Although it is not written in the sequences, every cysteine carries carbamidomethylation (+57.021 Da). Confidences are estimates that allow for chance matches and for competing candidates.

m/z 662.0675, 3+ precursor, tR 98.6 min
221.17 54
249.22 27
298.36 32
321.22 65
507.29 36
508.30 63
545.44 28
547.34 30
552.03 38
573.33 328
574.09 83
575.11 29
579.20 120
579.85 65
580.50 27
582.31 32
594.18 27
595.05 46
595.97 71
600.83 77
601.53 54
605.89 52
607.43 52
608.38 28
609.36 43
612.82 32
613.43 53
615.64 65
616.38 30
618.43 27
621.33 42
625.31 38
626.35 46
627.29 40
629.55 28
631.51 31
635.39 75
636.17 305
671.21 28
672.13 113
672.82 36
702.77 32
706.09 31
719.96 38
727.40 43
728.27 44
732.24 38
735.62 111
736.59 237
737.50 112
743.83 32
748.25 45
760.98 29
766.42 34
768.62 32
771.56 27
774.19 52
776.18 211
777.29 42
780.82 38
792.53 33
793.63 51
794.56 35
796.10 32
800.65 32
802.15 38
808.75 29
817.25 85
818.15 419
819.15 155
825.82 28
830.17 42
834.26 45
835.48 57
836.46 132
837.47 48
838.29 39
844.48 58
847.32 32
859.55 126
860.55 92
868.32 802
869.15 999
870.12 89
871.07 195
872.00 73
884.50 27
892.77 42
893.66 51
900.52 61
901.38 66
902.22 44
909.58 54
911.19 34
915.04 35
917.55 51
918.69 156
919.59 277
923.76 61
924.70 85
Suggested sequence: FTTYEIR(+6.02)VK(+4.03)TNLPIFK(+4.03)
Confidence: 0.99
Molecular formula: C88[13C]6H140[2H]8N22O24
Calculated monoisotopic mass: 1983.1740 Da
Error: +3.3 ppm
Cleavages seen: 8 of 15
Protein: Sorting nexin-3 (SNX3, O60493)
Taxon: Homo sapiens
Fragment assignments: b2 (249.22), y4 (508.30), y5 (621.33), y11^2+ (672.13), y6 (735.62), y12^2+ (736.59), y13^2+ (818.15), y7 (836.46), y7 13C (837.47), y14-H2O^2+ (859.55), y14^2+ (868.32)

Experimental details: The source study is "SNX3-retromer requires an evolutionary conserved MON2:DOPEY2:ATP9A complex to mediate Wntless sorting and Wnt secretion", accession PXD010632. The analysed material came from Homo sapiens. Conditions of this sample: strain: RPE-1; material: cell lysate; extract: GFP nanotrap immunoprecipitation; silac channels: GFP (light), GFP-SNX3 (medium), GFP-SNX12 (heavy). The peptides result from digestion with trypsin. Spectra from LTQ Orbitrap Velos, fragmentation method CID. Fragment m/z values are accurate only to about 0.5.